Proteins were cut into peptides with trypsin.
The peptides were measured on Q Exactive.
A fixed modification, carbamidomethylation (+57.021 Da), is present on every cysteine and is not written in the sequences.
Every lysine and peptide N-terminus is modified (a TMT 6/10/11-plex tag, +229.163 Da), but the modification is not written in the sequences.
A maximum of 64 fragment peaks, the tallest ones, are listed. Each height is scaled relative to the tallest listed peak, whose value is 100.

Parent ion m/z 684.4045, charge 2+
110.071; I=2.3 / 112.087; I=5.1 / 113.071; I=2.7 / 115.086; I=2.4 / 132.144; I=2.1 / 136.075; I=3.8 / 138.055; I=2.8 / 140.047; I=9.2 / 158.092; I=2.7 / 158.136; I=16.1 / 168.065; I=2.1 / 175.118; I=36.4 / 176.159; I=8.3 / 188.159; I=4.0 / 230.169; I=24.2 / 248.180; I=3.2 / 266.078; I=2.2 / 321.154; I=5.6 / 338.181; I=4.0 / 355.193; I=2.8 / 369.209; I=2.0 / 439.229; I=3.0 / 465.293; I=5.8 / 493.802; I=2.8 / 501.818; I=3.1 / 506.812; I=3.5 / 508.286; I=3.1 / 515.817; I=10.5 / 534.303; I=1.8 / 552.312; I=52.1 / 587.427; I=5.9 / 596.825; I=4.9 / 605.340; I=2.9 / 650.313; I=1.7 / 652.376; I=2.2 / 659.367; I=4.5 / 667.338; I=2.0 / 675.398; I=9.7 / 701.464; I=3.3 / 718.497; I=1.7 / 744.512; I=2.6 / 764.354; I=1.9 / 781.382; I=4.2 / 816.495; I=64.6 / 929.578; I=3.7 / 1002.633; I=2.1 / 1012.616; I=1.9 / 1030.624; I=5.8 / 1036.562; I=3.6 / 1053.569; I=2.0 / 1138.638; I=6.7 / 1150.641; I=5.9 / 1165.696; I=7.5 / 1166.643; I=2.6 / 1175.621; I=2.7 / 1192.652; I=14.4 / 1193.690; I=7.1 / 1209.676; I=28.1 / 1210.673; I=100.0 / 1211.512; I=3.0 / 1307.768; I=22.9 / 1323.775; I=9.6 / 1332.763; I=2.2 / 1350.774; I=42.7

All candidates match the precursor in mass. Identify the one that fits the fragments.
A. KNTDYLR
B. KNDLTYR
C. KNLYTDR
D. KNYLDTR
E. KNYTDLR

It's B: KNDLTYR.

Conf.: very strong, 99%
Matched peaks: imm R-NH3 (112.087); imm Y (136.075); y1-NH3 (158.092); y1 (175.118); whole tag (230.169); y2-NH3 (321.154); y2 (338.181); y3 (439.229); b4²⁺ (465.293); b5-H2O²⁺ (506.812); b5²⁺ (515.817); y4-H2O (534.303); y4 (552.312); b1 (587.427); y5-NH3 (650.313); y5 (667.338); precursor-H2O²⁺ (675.398); b2 (701.464); y6-NH3 (764.354); y6 (781.382); b3 (816.495); b4 (929.578); a5 (1002.633); b5-H2O (1012.616); b5 (1030.624); a6 (1165.696); b6 (1193.690)